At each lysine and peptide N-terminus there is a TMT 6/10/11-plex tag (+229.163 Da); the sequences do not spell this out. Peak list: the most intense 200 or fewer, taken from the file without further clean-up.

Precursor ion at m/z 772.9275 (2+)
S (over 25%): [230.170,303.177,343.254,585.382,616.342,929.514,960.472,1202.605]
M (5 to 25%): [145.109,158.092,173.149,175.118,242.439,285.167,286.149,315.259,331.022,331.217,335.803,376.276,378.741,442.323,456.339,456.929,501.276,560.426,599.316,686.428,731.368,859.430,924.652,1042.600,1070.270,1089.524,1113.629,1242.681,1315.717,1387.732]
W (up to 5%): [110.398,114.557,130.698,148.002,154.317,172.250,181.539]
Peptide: LLETQDLAEQR
Match probability: 0.99
Theoretical neutral mass: 1543.8409 Da; Matched intensity: 78%; Bonds covered: 10 of 10; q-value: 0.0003; Precursor neutral mass: 1543.840 Da; Residues the ladder does not order: none
Annotated peaks: y1-17 (158.09) | y1 (175.12) | whole tag (230.17) | y2-18 (285.17) | y2-17 (286.15) | y2 (303.18) | a1 (315.26) | b1 (343.25) | b2 (456.34) | b3 (585.38) | y5-17 (599.32) | y5 (616.34) | b4 (686.43) | y6 (731.37) | y7 (859.43) | b6 (929.51) | y8 (960.47) | b7 (1042.60) | y9 (1089.52) | b8 (1113.63) | y10 (1202.61) | b9 (1242.68)

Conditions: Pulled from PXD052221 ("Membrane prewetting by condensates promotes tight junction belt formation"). The material is from Canis lupus familiaris. APEX2 biotin-phenol labelling, SP3 digestion with trypsin, TMT10plex labelling, high-pH fractionation into 6 fractions, nanoLC on Orbitrap Fusion Lumos, data-dependent acquisition. Sample details: strain: MDCK-II. Peptides were generated by digestion with trypsin. Which instrument? Orbitrap Fusion Lumos.